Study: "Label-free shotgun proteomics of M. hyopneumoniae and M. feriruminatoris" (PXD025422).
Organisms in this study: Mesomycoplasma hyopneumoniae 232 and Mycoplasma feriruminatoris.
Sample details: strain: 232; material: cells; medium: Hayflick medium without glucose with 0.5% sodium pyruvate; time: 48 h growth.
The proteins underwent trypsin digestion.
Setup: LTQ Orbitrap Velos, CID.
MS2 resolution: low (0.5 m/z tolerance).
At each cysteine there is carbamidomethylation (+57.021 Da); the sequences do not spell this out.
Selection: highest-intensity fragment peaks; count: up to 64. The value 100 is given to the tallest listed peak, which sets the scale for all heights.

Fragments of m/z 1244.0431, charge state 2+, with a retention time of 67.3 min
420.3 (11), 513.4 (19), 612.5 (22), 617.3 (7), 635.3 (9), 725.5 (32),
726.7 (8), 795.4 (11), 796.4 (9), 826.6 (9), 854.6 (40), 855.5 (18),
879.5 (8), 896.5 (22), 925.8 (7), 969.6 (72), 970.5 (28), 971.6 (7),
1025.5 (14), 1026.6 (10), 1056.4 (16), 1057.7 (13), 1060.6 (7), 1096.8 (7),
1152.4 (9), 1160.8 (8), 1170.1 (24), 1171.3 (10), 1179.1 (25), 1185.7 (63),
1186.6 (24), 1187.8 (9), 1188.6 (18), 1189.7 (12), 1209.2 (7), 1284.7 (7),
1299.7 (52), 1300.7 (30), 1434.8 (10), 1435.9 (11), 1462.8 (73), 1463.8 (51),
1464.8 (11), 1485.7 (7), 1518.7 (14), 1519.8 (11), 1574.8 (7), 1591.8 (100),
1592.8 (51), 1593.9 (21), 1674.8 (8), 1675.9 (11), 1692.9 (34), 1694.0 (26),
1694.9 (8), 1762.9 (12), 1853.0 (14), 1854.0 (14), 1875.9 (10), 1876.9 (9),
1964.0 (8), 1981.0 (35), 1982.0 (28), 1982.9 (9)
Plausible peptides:
* IRQDVLEDSENYETCQSCQI 99%
Bond coverage: 13 of 19 | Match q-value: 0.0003 | Protein: Ribonucleoside-diphosphate reductase (nrdE, Q601P3) | Taxon: Mesomycoplasma hyopneumoniae | Measured neutral mass: 2486.072 Da | Stretches of unproven order: I1-D4, S9-E10, C18-I20
Peak annotations: 420.3: y3 +CQI; 635.3: y5 +QS; 795.4: y6 +C; 896.5: y7 +T; 1025.5: y8 +E; 1188.6: y9 +Y; 1518.7: y12 +SEN; 1875.9: y15 +LED; 513.4: b4; 612.5: b5 +V; 725.5: b6 +L; 854.6: b7 +E; 969.6: b8 +D; 1185.7: b10 +SE; 1299.7: b11 +N; 1462.8: b12 +Y; 1591.8: b13 +E; 1692.9: b14 +T; 1853.0: b15 +C; 1981.0: b16 +Q; 617.3: y5-H2O; 879.5: y7-NH3; 1284.7: y10-H2O; 1574.8: b13-NH3; 1674.8: b14-H2O; 1964.0: b16-NH3; 826.6: a7; 1434.8: a12; 855.5: b7 isotope; 970.5: b8 isotope; 1026.6: y8 isotope; 1186.6: b10 isotope; 1189.7: y9 isotope; 1300.7: b11 isotope; 1463.8: b12 isotope; 1519.8: y12 isotope; 1592.8: b13 isotope; 1694.0: b14 isotope; 1854.0: b15 isotope; 1876.9: y15 isotope; 1982.0: b16 isotope